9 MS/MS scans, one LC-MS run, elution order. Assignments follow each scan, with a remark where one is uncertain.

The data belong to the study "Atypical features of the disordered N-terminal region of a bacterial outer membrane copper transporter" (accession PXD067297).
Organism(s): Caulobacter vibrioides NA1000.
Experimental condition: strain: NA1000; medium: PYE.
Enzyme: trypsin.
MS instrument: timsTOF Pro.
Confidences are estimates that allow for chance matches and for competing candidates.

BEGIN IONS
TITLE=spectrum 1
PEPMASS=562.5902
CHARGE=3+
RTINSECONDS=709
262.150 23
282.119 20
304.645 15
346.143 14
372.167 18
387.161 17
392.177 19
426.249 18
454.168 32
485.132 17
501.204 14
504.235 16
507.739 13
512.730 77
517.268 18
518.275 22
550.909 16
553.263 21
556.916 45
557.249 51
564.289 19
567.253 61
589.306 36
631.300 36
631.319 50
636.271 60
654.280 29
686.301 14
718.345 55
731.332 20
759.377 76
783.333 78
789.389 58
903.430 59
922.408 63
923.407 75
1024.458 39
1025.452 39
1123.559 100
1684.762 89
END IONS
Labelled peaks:
b2 282.119
int(YHA) 372.167
y4 426.249
b4 454.168
y9-H2O++ 507.739
precursor-NH3+++ 556.916
precursor-NH3+++ 13C 557.249
b5 567.253
y5 589.306
b6-H2O 636.271
b6 654.280
y6 718.345
b7 783.333
y7 789.389
y8 903.430
First choice: SH[Carbamidomethyl]GDLSENAEYHAAK
P(correct): 55%
Other possibilities: [Carbamidomethyl]-SHGDLSENAEYHAAK, 10%; SHGD[Carbamidomethyl]LSENAEYHAAK, 5%
Positional isomers that this scan does not fully resolve.

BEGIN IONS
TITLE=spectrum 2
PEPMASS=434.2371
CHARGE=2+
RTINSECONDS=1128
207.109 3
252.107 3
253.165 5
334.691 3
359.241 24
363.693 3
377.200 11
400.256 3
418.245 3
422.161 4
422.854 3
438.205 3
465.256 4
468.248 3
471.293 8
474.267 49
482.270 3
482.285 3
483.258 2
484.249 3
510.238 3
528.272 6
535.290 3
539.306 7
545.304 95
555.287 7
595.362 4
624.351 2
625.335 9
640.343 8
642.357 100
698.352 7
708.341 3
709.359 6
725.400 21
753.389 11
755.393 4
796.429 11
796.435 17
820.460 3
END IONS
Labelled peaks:
y3 359.241
int(PADAL) 468.248
y4 474.267
y5-NH3 528.272
y5 545.304
y6-H2O 624.351
y6-NH3 625.335
y6 642.357
y7 725.400
y8 796.429
First choice: AAT[Dehydrated]PADALR
P(correct): 90%
Mods: dehydration on T3
Matched intensity: 68%
Bonds covered: 6 of 8

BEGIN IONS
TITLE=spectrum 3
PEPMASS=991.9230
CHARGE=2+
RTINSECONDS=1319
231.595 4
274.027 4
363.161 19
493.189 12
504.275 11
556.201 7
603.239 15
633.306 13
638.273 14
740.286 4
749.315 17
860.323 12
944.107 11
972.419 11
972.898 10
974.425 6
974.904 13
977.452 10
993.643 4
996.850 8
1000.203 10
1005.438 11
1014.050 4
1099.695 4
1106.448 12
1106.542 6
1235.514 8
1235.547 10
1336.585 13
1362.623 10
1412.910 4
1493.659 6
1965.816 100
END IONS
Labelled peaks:
b3 363.161
y4 504.275
b5-H2O 603.239
y5 633.306
b6 749.315
b8 1005.438
b10 1235.514
y11 1362.623
First choice: FQSEEQQQTEDELQ[Deamidated]DK
P(correct): 50%

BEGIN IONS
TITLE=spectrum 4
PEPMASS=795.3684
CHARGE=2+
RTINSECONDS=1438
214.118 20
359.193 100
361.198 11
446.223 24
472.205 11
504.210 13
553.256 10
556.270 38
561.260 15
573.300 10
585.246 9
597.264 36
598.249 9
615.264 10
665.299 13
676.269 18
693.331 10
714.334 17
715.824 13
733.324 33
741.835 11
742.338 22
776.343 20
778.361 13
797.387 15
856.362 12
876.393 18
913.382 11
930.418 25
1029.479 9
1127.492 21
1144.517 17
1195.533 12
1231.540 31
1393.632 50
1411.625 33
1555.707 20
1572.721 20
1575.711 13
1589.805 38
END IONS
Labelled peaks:
int(VN) 214.118
y4 359.193
y5 446.223
b5 556.270
y6 561.260
b7 714.334
b8-H2O 797.387
y9 876.393
b9-NH3 913.382
b9 930.418
b10 1029.479
b11-NH3 1127.492
b11 1144.517
b12 1231.540
b14-H2O 1411.625
First choice: VDVNQGTTDVDSPTAA
P(correct): 90%
Mods: none
Matched intensity: 47%
Bonds covered: 6 of 15
Termini: one end was not made by the enzyme

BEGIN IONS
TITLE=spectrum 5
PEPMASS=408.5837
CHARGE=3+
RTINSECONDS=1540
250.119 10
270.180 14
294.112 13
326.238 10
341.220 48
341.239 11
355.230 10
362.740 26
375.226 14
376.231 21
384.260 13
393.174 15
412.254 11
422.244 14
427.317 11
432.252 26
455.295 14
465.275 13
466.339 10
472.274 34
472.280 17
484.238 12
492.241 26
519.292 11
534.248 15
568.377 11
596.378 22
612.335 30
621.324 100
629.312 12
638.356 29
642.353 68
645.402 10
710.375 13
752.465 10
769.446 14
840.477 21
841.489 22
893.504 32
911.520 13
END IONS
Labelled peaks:
y3 375.226
b4 384.260
b5 455.295
y4 472.274
b6 568.377
y6-H2O 638.356
b8 752.465
y7 769.446
y8 840.477
y9-H2O 893.504
y9 911.520
First choice: KLAAALT[Dehydrated]TPEVK
P(correct): 45%
Other possibilities: KLAAALTT[Dehydrated]PEVK, 45%
Positional isomers that this scan does not fully resolve.

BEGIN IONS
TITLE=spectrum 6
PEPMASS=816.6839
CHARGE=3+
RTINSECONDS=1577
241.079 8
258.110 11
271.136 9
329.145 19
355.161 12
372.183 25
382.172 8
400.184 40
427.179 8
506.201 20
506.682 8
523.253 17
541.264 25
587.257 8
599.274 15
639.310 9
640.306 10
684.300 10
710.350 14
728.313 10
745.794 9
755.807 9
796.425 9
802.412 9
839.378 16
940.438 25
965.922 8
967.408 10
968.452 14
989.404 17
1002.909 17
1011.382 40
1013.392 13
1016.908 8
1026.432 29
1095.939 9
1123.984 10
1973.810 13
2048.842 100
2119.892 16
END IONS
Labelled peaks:
b3 258.110
b4 329.145
b5-H2O 382.172
b5 400.184
int(PAEE) 427.179
int(PAAAET) 541.264
b8 639.310
b9 710.350
b10 839.378
b11 940.438
y10 1011.382
y21 2048.842
y22 2119.892
First choice: AGEAAPAAAETPAEEAPAAETEEGEG and a sodium ion in place of a proton (+21.982 Da), position not fixed by the fragments
P(correct): 40%

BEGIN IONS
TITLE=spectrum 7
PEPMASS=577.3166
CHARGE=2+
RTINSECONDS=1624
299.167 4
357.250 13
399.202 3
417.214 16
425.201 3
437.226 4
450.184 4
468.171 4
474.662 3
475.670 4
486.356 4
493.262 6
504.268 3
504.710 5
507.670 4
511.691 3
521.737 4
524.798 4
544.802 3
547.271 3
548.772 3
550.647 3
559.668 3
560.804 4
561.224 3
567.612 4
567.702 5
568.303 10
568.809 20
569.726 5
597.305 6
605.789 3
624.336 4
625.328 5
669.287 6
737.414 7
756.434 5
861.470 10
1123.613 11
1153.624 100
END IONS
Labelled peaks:
y3 357.250
b4-H2O 399.202
b4 417.214
b9++ 504.268
y9-H2O++ 524.798
precursor-H2O++ 568.303
precursor-NH3++ 568.809
y5 624.336
b6 669.287
y6 737.414
precursor 1153.624
First choice: SMVVLDKPIK and an aluminium ion in place of three protons (+23.958 Da), position not fixed by the fragments
P(correct): 90%

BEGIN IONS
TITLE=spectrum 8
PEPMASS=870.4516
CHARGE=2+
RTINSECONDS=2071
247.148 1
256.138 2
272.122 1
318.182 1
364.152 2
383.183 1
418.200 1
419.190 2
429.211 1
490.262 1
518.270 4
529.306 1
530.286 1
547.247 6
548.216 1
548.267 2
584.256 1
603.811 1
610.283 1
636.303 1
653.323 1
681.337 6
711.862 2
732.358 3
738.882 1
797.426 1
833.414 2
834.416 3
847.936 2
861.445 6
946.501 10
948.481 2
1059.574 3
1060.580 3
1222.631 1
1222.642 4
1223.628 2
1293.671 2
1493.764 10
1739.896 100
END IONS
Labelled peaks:
b2 247.148
int(AEA) 272.122
b3 318.182
int(EAY) 364.152
y4 418.200
b4-H2O 429.211
b5 518.270
y9++ 530.286
y5 547.247
b6 681.337
y12++ 711.862
y6 732.358
y13-NH3++ 738.882
y7 833.414
precursor-H2O++ 861.445
y8 946.501
y9 1059.574
y9 13C 1060.580
y10 1222.642
y11 1293.671
y13 1493.764
precursor 1739.896
First choice: FVAEAYILTK[Carbamidomethyl]EEGGR
P(correct): 75%

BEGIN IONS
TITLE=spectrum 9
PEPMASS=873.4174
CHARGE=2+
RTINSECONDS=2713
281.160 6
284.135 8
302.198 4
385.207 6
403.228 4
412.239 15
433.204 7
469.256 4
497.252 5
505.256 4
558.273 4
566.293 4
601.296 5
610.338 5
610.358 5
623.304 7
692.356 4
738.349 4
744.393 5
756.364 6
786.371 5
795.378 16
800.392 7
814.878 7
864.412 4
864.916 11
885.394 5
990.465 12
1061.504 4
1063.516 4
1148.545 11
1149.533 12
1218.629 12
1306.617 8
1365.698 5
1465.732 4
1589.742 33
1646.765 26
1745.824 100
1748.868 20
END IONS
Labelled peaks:
y4 403.228
a5 469.256
b5 497.252
y5 566.293
b8-H2O 738.349
b8 756.364
y14-H2O++ 786.371
y14++ 795.378
y7 800.392
y15-H2O++ 814.878
precursor-H2O++ 864.412
precursor-NH3++ 864.916
y8 990.465
y9 1061.504
y10 1148.545
y12 1306.617
y14 1589.742
y15 1646.765
precursor 1745.824
First choice: VGPWGTSAW[Trp->Kynurenin]FSYANAK
P(correct): 90%
Mods: oxidation to kynurenine on W9
Matched intensity: 65%
Bonds covered: 10 of 15